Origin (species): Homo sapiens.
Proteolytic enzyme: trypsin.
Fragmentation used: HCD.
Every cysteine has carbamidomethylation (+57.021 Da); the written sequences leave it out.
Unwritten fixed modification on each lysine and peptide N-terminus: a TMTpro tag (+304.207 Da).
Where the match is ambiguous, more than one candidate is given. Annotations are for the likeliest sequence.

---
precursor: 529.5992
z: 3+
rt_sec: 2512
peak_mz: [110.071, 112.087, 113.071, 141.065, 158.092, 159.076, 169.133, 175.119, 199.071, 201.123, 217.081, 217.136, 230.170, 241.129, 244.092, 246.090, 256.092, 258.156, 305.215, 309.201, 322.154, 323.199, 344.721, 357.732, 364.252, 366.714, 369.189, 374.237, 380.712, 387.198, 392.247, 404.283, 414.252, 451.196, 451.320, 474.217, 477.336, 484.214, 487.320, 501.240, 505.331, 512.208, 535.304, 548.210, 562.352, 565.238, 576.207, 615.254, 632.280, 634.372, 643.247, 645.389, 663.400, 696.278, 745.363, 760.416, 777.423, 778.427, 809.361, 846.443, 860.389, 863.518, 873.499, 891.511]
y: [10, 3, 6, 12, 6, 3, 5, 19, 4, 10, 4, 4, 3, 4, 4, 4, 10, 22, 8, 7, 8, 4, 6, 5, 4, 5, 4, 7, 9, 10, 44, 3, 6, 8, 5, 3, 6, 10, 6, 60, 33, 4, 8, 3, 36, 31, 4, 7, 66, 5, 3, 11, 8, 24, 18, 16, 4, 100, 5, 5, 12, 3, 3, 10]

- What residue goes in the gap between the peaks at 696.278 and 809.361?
  The observed gap, 113.083, agrees with the residue mass of leucine or isoleucine (L/I), 113.084.

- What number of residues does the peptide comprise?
  Residues: 11.

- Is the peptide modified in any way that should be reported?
  Yes. Mods: oxidation on M10.

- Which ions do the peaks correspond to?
  778.427 = b5+ | 632.280 = y5-CH4SO+ | 501.240 = y4-CH4SO+ | 392.247 = b1+ | 562.352 = b3+ | 505.331 = b2+ | 565.238 = y4+ | 696.278 = y5+ | 258.156 = y2-CH4SO+ | 175.119 = y1+ | 745.363 = y6-CH4SO+ | 760.416 = b5-H2O+ | 860.389 = y7-CH4SO+ | 141.065 = internal GT-H2O | 645.389 = b4-H2O+ | 891.511 = b6+ | 387.198 = y3-CH4SO+ | 322.154 = y2+ | 663.400 = b4+ | 305.215 = intact tag | 451.196 = y3+ | 477.336 = a2+ | 487.320 = b2-H2O+ | 158.092 = y1-NH3+ | 809.361 = y6+ | 217.081 = internal TD | 364.252 = a1+ | 246.090 = internal MN | 199.071 = internal TD-H2O | 244.092 = internal NE | 548.210 = y4-NH3+ | 159.076 = internal GT | 863.518 = a6+ | 873.499 = b6-H2O+ | 112.087 = immonium R-NH3

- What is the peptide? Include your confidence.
  SLGTDLMNEM(ox)R
Chance of being right: 0.99

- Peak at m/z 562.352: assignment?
  The m/z 562.352 peak is b3+, meaning the first 3 residues (SLG), charge 1+.

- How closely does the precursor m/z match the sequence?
  Calculated m/z 529.5994 implies an error of -0.4 ppm.